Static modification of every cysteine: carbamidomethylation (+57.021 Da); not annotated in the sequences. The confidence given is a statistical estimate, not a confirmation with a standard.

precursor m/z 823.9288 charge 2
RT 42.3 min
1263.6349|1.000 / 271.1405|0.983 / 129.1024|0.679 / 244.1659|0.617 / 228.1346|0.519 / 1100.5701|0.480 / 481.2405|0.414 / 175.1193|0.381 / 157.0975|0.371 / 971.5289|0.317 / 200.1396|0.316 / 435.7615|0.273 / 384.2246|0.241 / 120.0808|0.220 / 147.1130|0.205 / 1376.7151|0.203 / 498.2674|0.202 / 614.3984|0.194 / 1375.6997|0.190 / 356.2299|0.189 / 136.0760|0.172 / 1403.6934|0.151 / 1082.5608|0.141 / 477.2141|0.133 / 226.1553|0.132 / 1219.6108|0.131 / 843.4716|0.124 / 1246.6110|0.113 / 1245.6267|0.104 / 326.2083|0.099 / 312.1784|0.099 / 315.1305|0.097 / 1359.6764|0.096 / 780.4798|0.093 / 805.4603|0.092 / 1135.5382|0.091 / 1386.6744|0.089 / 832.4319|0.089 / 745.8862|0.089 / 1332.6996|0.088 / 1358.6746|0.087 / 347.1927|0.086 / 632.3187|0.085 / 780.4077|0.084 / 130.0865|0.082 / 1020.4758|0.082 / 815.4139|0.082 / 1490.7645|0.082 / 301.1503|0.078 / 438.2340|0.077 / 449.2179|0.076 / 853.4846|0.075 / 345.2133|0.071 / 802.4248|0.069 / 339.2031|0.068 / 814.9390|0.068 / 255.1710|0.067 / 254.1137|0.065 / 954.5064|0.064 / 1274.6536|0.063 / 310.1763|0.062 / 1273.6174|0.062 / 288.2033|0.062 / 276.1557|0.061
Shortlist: {"(carb)-LNIYEQNDRLTPK": "99%"}
Modifications: carbamylation on the N-terminus | Formula: C71H115N21O24 | Precursor mass error: +0.4 ppm | Bonds covered: 10 of 12 | Protein: Moesin (MSN, P26038) | Measured neutral mass: 1645.843 Da | Residues whose order the peaks leave open: N7-D8, R9-L10
Identified fragments:
a1	129.1024
y1-17	130.0865
imm Y	136.0760
y1	147.1130
b1	157.0975
int. NI-28	200.1396
y2-18	226.1553
int. NI	228.1346
y2	244.1659
b2-17	254.1137
b2	271.1405
y3	345.2133
a3	356.2299
b3	384.2246
y5	614.3984
y10^2	632.3187
y12^2	745.8862
precursor-17^2	815.4139
y7	843.4716
y8-17	954.5064
y8	971.5289
y9-18	1082.5608
y9	1100.5701
y10-18	1245.6267
y10-17	1246.6110
y10	1263.6349
a11	1375.6997
y11	1376.7151
b11-17	1386.6744
b11	1403.6934
y12	1490.7645

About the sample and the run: The material is from Homo sapiens. Sample details: clinical group: histologically normal; time: adult; material: natural killer cells; extract: basic reversed-phase peptide fractionation; method: basic reversed-phase fractionation, LTQ Orbitrap Elite; fraction: 13. Precursors were fragmented using HCD.